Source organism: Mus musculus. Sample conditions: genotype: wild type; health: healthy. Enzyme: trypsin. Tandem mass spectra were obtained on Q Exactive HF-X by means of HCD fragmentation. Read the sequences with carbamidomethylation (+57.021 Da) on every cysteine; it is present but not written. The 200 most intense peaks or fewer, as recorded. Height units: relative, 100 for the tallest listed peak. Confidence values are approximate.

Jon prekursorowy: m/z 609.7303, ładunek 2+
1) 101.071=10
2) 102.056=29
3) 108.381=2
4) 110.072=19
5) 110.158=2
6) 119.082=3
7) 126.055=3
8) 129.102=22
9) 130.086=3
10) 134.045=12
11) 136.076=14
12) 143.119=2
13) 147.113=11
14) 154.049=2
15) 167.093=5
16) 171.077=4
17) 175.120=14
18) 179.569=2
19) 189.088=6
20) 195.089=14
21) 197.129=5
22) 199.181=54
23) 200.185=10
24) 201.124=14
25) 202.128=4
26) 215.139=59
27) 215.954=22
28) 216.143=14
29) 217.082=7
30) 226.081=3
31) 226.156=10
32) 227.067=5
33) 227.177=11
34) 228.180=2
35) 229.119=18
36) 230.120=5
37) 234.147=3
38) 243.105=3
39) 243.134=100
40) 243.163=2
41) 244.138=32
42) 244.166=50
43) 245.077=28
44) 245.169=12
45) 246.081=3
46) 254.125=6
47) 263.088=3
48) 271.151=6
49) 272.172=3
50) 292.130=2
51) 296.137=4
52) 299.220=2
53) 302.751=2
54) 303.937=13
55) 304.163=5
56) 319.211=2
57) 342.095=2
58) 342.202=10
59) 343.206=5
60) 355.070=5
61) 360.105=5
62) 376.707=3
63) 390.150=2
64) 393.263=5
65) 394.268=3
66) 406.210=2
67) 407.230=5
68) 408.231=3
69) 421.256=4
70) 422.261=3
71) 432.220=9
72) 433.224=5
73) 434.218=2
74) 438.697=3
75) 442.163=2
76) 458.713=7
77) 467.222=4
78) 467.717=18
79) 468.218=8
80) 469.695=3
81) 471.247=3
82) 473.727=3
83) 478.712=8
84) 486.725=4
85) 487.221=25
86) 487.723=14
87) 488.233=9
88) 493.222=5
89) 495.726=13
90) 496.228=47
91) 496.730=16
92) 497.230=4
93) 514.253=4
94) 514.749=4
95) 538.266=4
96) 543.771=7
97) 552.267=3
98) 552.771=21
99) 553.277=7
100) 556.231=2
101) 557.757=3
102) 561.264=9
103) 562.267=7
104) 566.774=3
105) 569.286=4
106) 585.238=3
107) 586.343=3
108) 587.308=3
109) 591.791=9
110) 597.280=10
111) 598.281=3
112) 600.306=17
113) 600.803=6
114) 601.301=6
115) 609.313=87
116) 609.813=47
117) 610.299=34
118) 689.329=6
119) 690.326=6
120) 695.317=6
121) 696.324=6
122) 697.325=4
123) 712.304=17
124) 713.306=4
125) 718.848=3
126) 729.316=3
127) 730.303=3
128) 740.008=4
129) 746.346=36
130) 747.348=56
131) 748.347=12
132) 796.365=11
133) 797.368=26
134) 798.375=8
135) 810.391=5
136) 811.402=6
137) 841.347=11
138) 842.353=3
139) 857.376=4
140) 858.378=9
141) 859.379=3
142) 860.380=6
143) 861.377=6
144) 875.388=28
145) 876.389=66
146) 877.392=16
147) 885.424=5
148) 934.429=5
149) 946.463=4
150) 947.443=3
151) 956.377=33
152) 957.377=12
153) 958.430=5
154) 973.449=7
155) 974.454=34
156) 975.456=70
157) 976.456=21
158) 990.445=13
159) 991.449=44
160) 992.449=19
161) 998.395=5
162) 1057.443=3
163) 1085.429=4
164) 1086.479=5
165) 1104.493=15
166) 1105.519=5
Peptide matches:
  NRYYDEDED | likely
Observed mass: 1217.446 Da
Annotated peaks: 134.045 -> y1 +D, 263.088 -> y2 +E, 271.151 -> b2 +NR, 434.218 -> b3 +Y, 597.280 -> b4 +Y, 712.304 -> b5 +D, 841.347 -> b6 +E, 956.377 -> b7 +D, 1085.429 -> b8 +E, 245.077 -> y2-H2O, 360.105 -> y3-H2O, 254.125 -> b2-NH3, 569.286 -> a4, 102.056 -> imm(E), 136.076 -> imm(Y), 246.081 -> y2-H2O iso1, 598.281 -> b4 iso1, 713.306 -> b5 iso1, 842.353 -> b6 iso1, 957.377 -> b7 iso1